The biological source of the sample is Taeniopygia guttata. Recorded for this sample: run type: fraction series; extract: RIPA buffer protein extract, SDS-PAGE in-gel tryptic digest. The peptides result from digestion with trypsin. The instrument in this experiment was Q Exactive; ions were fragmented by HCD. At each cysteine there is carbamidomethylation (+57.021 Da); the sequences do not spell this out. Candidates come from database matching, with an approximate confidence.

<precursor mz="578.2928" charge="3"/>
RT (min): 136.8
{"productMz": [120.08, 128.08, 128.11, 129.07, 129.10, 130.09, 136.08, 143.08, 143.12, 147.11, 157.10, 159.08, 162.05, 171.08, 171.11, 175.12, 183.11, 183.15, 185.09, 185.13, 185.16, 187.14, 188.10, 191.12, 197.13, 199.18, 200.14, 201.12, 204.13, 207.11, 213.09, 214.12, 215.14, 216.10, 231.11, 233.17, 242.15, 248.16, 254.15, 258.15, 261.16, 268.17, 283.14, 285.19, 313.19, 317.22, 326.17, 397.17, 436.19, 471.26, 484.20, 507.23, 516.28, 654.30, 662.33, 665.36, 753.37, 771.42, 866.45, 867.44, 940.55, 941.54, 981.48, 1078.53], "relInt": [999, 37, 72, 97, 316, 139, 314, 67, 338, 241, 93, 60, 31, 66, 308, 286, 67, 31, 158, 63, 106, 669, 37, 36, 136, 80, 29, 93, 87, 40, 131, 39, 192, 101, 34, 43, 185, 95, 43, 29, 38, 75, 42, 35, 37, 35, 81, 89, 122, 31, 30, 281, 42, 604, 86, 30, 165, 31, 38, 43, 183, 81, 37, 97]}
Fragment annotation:
175.12: y1 +R
436.19: y3 +TC
507.23: y4 +A
654.30: y5 +F
753.37: y6 +V
866.45: y7 +L
981.48: y8 +D
1078.53: y9 +P
171.11: b2 +GL
242.15: b3 +A
313.19: b4 +A
471.26: b6 +AS
143.12: a2
285.19: a4
143.08: int. AA
157.10: int. SP-28
159.08: int. AS
185.09: int. SP
185.13: int. LA
213.09: int. PD
214.12: int. AAA
326.17: int. PDL
397.17: int. PSPD
120.08: F immonium
Proposed peptide: GLAAASPSPDLVFATCR
Est. probability: 0.99
PTMs: only the fixed ones; Molecular formula: C75H121N21O24S; Theoretical neutral mass: 1731.8614 Da; Share of listed intensity explained: 52%; Bond coverage: 12 of 16; Protein: C-factor (LOC100224487, A0A674HN58); Location: 131-147; Organism: Taeniopygia guttata; Neutral mass: 1731.857 Da; Stretches of unproven order: G1-L2, A5-S6, P7-S8, T15-C16